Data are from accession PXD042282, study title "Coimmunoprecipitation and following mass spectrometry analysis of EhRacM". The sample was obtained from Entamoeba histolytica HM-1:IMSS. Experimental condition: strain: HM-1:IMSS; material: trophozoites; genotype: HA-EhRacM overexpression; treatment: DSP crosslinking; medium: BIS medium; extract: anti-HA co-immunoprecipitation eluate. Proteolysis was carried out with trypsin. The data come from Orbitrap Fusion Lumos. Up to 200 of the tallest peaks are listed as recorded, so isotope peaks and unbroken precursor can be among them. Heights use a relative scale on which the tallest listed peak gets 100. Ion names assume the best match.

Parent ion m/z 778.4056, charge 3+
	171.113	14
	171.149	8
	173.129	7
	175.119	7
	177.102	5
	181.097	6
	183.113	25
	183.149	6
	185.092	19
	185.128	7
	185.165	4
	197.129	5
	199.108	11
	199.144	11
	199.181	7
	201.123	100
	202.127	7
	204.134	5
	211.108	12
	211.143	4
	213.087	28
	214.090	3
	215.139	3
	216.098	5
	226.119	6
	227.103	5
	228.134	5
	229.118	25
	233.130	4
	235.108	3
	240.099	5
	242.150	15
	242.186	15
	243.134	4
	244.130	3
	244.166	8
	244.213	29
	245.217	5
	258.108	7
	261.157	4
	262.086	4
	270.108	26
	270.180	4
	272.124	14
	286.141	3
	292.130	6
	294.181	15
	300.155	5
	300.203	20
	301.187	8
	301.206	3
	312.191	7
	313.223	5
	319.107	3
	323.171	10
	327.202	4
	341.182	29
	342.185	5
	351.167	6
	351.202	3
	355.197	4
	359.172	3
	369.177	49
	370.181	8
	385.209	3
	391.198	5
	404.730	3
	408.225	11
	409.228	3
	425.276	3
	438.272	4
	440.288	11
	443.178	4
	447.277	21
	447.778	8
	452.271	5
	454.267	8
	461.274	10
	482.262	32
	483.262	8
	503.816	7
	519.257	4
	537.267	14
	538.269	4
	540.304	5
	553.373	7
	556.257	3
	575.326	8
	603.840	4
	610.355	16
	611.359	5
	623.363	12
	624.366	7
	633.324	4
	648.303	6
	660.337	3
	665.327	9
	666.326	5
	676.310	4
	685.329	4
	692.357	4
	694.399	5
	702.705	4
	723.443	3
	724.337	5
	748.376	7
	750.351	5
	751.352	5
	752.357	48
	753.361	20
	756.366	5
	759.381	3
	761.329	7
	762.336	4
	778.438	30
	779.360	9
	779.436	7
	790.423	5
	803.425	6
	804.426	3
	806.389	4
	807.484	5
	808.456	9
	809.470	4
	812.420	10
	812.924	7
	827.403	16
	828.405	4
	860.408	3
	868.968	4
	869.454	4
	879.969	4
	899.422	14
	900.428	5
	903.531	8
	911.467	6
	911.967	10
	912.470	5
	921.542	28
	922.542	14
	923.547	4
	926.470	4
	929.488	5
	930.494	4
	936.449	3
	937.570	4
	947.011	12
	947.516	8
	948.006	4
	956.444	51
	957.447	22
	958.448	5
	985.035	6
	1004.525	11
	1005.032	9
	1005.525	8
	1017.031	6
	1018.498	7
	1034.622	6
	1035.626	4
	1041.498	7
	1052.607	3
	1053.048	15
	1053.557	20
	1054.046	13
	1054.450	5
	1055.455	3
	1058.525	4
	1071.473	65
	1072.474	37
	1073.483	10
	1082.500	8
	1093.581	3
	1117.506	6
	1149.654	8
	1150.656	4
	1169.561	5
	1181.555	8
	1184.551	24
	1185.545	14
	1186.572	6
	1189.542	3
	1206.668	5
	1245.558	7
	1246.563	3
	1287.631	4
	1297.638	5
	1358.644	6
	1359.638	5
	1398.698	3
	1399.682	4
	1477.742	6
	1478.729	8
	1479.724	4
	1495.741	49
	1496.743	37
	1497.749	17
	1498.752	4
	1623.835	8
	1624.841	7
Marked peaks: [(294.181, "y2"), (408.225, "y3"), (537.267, "y4"), (665.327, "y5"), (752.357, "y6"), (899.422, "y7"), (956.444, "y8"), (1071.473, "y9"), (1184.551, "y10"), (1297.638, "y11"), (1398.698, "y12"), (1495.741, "y13"), (748.376, "y13++"), (1623.835, "y14"), (812.420, "y14++"), (868.968, "y15++"), (947.011, "y17++"), (1004.525, "y18++"), (1053.048, "y19++"), (229.118, "b2"), (1149.654, "b11"), (575.326, "b11++"), (391.198, "y3-NH3"), (519.257, "y4-H2O"), (648.303, "y5-NH3"), (1054.450, "y9-NH3"), (1477.742, "y13-H2O"), (1478.729, "y13-NH3"), (803.425, "y14-H2O++"), (1093.581, "y20-H2O++"), (211.108, "b2-H2O"), (692.357, "b7-H2O"), (623.363, "b12-NH3++"), (201.123, "a2"), (171.113, "internal PT-CO"), (181.097, "internal PT-H2O"), (185.092, "internal PD-CO"), (197.129, "internal VP"), (199.108, "internal PT"), (213.087, "internal PD"), (215.139, "internal TI"), (216.098, "internal SQ"), (235.108, "internal FS"), (240.099, "internal QE-H2O"), (242.186, "internal IK"), (258.108, "internal QE"), (270.108, "internal PDG"), (270.180, "internal GVI"), (272.124, "internal DGV"), (286.141, "internal IDG"), (292.130, "internal GFS"), (312.191, "internal PTI"), (327.202, "internal KPT"), (369.177, "internal VPDG"), (385.209, "internal DGVI"), (425.276, "internal PTII"), (440.288, "internal IKPT"), (482.262, "internal PDGVI"), (540.304, "internal PTIID"), (610.355, "internal PDGVIK"), (202.127, "a2 13C"), (214.090, "internal PD 13C"), (370.181, "internal VPDG 13C"), (409.228, "y3 13C"), (483.262, "internal PDGVI 13C"), (538.269, "y4 13C"), (611.359, "internal PDGVIK 13C"), (666.326, "y5 13C"), (753.361, "y6 13C"), (812.924, "y14++ 13C"), (900.428, "y7 13C"), (947.516, "y17++ 13C"), (957.447, "y8 13C"), (958.448, "y8 13C2"), (1005.032, "y18++ 13C"), (1005.525, "y18++ 13C2"), (1053.557, "y19++ 13C"), (1055.455, "y9-NH3 13C"), (1072.474, "y9 13C"), (1073.483, "y9 13C2"), (1150.656, "b11 13C"), (1185.545, "y10 13C"), (1479.724, "y13-NH3 13C"), (1496.743, "y13 13C"), (1497.749, "y13 13C2"), (1498.752, "y13 13C3"), (1624.841, "y14 13C")]
Interpretation: EVPDGVIKPTIIDGFSQENFK
Estimated probability: 0.99
Molecular formula: C106H165N25O34; Theoretical neutral mass: 2332.1951 Da; Error: -0.0 ppm; Explained intensity: 60%; Bond coverage: 17 of 20; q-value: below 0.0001; Source protein: Fe-hydrogenase, putative (EHI_005060, A0A8U0WQ60); Location: 413-433; Precursor neutral mass: 2332.195 Da; Order not shown by the fragments: E1-V2, G5-V6, F20-K21